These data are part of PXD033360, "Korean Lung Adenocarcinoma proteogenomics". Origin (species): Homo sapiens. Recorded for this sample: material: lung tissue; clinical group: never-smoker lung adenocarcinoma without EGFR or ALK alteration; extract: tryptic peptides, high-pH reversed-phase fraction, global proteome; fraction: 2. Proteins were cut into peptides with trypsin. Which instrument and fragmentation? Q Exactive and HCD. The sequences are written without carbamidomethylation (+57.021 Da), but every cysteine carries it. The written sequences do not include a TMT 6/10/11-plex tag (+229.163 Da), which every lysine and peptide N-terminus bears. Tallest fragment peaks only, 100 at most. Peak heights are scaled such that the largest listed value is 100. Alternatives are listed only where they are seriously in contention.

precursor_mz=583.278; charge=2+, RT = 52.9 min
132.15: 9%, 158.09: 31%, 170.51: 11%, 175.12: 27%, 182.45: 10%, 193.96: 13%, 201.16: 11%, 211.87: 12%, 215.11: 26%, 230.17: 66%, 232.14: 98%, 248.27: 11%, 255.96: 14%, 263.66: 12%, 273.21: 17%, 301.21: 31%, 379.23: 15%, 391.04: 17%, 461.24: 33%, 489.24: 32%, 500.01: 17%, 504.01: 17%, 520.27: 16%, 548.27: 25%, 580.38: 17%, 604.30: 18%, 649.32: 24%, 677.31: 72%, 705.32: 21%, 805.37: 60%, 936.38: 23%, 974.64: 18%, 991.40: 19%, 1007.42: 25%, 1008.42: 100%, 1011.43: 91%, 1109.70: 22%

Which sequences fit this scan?
1. ACSEQEGR (99%)

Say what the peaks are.
158.09  y(1)-NH3
175.12  y(1)
215.11  y(2)-NH3
230.17  cleaved tag
232.14  y(2)
273.21  a(1)
301.21  b(1)
461.24  b(2)
489.24  y(4)
548.27  b(3)
649.32  a(4)
677.31  b(4)
705.32  y(6)
805.37  b(5)

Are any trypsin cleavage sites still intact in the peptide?
No site was missed.

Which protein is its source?
Syntaxin-16 (STX16, O14662), residues 149 to 156.